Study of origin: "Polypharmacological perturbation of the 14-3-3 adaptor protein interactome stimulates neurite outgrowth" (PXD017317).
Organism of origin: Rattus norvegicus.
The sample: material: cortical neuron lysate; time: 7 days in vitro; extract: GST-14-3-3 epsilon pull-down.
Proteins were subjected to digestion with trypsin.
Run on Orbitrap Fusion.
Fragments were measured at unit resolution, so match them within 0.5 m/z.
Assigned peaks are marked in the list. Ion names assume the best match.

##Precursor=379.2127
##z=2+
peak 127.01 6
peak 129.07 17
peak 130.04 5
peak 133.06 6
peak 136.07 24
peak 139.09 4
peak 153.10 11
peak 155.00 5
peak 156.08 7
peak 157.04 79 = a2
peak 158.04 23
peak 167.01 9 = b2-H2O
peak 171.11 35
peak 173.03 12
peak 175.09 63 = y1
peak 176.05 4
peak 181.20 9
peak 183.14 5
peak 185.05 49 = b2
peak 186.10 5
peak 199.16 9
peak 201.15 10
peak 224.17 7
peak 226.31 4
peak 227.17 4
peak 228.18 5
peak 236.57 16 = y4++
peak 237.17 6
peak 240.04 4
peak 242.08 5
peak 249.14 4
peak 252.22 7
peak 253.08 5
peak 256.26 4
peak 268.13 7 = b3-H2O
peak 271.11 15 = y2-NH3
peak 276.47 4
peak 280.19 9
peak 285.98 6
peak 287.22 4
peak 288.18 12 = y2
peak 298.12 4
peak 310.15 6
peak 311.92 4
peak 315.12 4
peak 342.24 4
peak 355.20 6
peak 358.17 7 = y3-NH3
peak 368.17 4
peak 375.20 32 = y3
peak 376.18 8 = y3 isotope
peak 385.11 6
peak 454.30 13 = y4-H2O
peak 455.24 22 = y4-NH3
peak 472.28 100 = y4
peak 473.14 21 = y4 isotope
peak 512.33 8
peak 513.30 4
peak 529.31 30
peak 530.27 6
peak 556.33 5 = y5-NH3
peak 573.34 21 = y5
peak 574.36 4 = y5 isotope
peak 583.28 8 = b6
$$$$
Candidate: SPTPSLR 99%
Formula: C32H56N10O11; Bonds covered: 5 of 6; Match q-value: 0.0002; From protein: Alpha-tubulin N-acetyltransferase 1 (Atat1, Q6MG11); Residues: 196-202; Taxon: Rattus norvegicus